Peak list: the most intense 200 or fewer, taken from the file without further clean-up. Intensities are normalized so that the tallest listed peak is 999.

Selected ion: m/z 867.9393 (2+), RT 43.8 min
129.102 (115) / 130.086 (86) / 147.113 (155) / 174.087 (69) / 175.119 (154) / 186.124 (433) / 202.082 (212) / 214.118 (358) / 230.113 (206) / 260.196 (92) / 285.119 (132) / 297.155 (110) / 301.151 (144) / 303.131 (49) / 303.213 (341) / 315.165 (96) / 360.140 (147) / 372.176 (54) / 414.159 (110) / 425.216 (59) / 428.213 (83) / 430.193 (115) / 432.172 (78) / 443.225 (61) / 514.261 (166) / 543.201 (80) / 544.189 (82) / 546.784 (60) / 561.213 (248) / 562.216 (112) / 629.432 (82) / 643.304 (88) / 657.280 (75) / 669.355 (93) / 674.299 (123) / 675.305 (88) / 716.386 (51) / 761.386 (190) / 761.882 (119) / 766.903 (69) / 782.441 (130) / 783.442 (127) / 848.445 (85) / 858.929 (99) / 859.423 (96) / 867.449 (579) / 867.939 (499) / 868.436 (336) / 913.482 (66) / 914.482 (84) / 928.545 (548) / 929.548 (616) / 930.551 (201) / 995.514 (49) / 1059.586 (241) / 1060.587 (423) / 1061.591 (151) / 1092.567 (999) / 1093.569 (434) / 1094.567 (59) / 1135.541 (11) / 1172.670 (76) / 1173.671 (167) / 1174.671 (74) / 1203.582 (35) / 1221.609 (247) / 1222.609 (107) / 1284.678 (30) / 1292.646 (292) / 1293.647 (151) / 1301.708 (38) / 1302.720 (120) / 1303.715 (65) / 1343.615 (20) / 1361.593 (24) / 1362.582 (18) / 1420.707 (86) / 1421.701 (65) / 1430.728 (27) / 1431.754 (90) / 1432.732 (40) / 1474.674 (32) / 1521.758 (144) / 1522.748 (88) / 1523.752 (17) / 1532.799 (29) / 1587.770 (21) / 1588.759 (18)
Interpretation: NVTQAEPFSLETDKR
Match confidence: 0.99
Modified residues: none | Formula: C74H119N21O27 | Calculated mass: 1733.8584 Da | Explained intensity: 49% | Backbone bonds with an ion: 9 of 14
Ions assigned: 1092.57 [y9+], 867.94 [parent++], 1093.57 [y9+ iso1], 186.12 [a2+], 214.12 [b2+], 303.21 [y2+], 868.44 [parent++ iso1], 1292.65 [y11+], 1221.61 [y10+], 230.11 [int TQ], 761.39 [y13++], 514.26 [b5+], 175.12 [y1+], 1293.65 [y11+ iso1], 1521.76 [y13+], 301.15 [int TQA], 761.88 [y13++ iso1], 430.19 [int TQAE], 297.16 [b3-H2O+], 1222.61 [y10+ iso1], 858.93 [parent-H2O++], 859.42 [parent-H2O++ iso1], 315.17 [b3+], 643.30 [b6+], 1420.71 [y12+], 848.45 [y7+], 1421.70 [y12+ iso1], 443.23 [b4+], 546.78 [y9++], 1094.57 [y9+ iso2], 425.22 [b4-H2O+], 995.51 [y8+]

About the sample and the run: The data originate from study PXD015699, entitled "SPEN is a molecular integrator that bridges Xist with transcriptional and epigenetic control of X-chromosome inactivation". The origin of the sample is Mus musculus. Conditions of this sample: material: nuclear extract; extract: GFP-trap immunoprecipitate. Peptides were produced with trypsin as the protease. Instrument = Q Exactive HF-X; fragmentation = HCD.